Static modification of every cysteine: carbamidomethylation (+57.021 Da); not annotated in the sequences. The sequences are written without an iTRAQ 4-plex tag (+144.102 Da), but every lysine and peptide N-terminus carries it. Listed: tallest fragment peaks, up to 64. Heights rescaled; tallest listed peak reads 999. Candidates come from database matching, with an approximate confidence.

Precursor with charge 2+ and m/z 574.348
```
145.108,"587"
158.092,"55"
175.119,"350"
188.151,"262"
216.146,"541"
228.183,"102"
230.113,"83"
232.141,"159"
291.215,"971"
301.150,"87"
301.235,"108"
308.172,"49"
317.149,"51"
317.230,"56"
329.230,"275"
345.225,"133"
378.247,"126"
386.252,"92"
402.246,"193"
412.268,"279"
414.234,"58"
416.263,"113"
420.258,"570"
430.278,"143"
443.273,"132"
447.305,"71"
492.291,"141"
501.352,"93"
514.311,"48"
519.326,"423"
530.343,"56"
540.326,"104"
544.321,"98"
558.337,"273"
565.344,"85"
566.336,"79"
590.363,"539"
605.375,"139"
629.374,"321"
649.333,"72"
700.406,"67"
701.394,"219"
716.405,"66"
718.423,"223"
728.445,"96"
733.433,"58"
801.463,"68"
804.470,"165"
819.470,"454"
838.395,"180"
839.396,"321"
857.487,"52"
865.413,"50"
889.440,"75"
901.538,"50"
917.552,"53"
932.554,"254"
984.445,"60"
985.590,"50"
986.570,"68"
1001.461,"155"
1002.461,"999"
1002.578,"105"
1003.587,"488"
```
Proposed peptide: ALTQAVEK [99%]
Modified residues: only the fixed ones
Monoisotopic mass: 1146.6852 Da
Share of listed intensity explained: 59%
Backbone bonds with an ion: 7 of 7
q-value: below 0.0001
From protein: Predicted gene, 61592 (Gm61592, A0ABA7IW14)
Organism: Mus musculus
Measured neutral mass: 1146.681 Da
What each peak is: y1 (291.22) | whole tag (145.11) | y2 (420.26) | b1 (216.15) | y4 (590.36) | y6 (819.47) | y3 (519.33) | b5 (629.37) | b3-H2O (412.27) | b2 (329.23) | b4 (558.34) | a1 (188.15) | y7 (932.55) | y5 (718.42) | y5-NH3 (701.39) | y2-H2O (402.25) | b3 (430.28) | a2 (301.24) | b4-H2O (540.33) | b6 (728.45) | internal TQA (301.15) | precursor-H2O^2 (565.34) | internal TQ (230.11) | y6-H2O (801.46) | y5-H2O (700.41) | internal LTQA (414.23) | a4 (530.34) | b7 (857.49)

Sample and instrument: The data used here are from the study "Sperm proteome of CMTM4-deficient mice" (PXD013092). The specimen is from Mus musculus. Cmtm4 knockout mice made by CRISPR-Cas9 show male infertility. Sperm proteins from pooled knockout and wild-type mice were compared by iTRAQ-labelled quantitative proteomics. Experimental condition: material: sperm; itraq mix: Cmtm4 knockout and wild type. The digest was prepared with trypsin. MS used: Q Exactive.